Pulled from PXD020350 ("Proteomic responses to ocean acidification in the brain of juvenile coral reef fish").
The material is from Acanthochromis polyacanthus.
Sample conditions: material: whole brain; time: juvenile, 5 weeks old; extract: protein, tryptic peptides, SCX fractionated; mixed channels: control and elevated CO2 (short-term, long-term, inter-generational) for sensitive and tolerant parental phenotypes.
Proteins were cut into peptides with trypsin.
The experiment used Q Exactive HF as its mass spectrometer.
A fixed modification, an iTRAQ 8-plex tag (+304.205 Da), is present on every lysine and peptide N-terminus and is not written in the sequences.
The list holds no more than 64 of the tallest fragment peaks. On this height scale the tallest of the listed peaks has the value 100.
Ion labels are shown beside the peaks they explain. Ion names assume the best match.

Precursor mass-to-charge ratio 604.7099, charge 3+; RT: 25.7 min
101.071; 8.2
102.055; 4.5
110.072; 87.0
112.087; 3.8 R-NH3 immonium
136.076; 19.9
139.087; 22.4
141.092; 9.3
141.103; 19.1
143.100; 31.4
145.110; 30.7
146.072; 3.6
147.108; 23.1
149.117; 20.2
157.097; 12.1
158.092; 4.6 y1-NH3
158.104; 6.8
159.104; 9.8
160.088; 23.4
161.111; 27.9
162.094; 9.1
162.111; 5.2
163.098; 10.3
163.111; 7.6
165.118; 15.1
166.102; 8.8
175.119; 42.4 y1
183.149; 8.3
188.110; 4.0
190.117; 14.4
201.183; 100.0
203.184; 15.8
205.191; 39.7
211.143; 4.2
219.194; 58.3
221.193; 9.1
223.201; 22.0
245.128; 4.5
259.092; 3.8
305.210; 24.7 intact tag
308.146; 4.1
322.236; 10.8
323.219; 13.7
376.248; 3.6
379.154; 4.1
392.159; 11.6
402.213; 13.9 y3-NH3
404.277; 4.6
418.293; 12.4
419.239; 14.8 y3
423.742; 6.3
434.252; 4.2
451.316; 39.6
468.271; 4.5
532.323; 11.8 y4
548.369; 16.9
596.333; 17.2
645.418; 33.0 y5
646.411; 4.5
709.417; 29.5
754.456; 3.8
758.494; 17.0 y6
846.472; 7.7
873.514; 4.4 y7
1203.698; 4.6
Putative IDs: {"TTKDIILPFR": "probable"}
Elemental formula: C70[13C]14H142N20[15N]2O21
Precursor mass error: -2.8 ppm
Intensity explained: 16%
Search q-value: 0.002